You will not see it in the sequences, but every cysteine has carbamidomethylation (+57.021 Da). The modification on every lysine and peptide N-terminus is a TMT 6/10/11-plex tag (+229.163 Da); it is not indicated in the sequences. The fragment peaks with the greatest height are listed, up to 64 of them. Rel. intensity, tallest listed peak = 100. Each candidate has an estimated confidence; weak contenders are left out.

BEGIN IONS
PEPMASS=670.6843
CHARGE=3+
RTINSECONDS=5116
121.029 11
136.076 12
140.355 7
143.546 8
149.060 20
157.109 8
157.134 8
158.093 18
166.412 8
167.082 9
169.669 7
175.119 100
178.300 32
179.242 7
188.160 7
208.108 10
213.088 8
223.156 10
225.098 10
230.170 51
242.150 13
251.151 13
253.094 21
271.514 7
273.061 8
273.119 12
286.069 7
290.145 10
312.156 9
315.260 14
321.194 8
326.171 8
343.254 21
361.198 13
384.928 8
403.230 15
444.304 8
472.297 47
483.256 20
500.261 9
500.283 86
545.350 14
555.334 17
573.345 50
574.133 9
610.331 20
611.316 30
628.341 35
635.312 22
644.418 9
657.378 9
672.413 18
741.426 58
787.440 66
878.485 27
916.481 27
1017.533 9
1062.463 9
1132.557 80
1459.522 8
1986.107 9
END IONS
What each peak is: y1 +R 175.119, y2 +D 290.145, y3 +L 403.230, y4 +P 500.283, y5 +Q 628.341, y6 +L 741.426, y7 +H 878.485, b1 +L 343.254, b2 +E 472.297, b3 +T 573.345, b4 +V 672.413, b5 +D 787.440, b6 +E 916.481, b7 +T 1017.533, b8 +D 1132.557, b9(2+) +H 635.312, y1-18 157.109, y1-17 158.093, y2-17 273.119, y4-17 483.256, y5-18 610.331, y5-17 611.316, b3-18 555.334, a1 315.260, a2 444.304, a3 545.350, a4 644.418, internal-HL-28 223.156, internal-DH-28 225.098, internal-LQ 242.150, internal-HL 251.151, internal-DH 253.094, internal-PLD 326.171, cleaved tag 230.170
Best hit: LETVDETDHLQPLDR
P(correct): 99%
Theoretical neutral mass: 2009.0268 Da | Error: +2.1 ppm | Share of listed intensity explained: 78% | Bond coverage: 14 of 14 | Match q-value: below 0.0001 | Organism: Mus musculus | Neutral mass: 2009.031 Da | Order not shown by the fragments: none

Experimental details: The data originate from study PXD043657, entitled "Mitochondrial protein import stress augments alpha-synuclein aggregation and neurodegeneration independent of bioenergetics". Organism of origin: Mus musculus. Triton X-100 insoluble spinal cord fraction, EasyPep trypsin/Lys-C digestion, TMT labelling, pooled, high-pH reversed-phase fractionation into 8 fractions, 135 min nanoLC gradient, Orbitrap Fusion Lumos, MS2 at 50k resolution. Sample details: material: spinal cord, Triton X-100 insoluble fraction; extract: 0.5% Triton X-100 insoluble fraction. Proteolytic enzyme: trypsin. Instrument = Orbitrap Fusion Lumos.